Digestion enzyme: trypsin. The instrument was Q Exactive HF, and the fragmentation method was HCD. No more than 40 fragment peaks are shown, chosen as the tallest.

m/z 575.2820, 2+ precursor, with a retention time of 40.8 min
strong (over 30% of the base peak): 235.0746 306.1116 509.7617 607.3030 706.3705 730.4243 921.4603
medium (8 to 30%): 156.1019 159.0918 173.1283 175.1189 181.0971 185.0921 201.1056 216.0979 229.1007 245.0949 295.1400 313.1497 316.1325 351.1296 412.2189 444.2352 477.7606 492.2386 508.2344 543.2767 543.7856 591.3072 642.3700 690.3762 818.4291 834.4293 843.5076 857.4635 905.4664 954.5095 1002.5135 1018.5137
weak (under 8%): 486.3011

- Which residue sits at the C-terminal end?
  Arginine (R)

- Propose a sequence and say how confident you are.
  MPSQVVWM[Oxidation]R (high, 98%)

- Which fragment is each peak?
  159.0918 → W immonium
175.1189 → y1
201.1056 → a2
229.1007 → b2
295.1400 → internal PSQ-H2O
313.1497 → internal PSQ
316.1325 → b3
412.2189 → internal PSQV
444.2352 → y3-CH4SO
477.7606 → y8-CH4SO++
508.2344 → y3
509.7617 → y8++
607.3030 → y4
642.3700 → y5-CH4SO
706.3705 → y5
834.4293 → y6
857.4635 → y7-CH4SO
921.4603 → y7
954.5095 → y8-CH4SO
1018.5137 → y8

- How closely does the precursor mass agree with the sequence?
  The expected m/z is 575.2808, making the error +2.1 ppm.

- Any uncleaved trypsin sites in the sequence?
  Zero.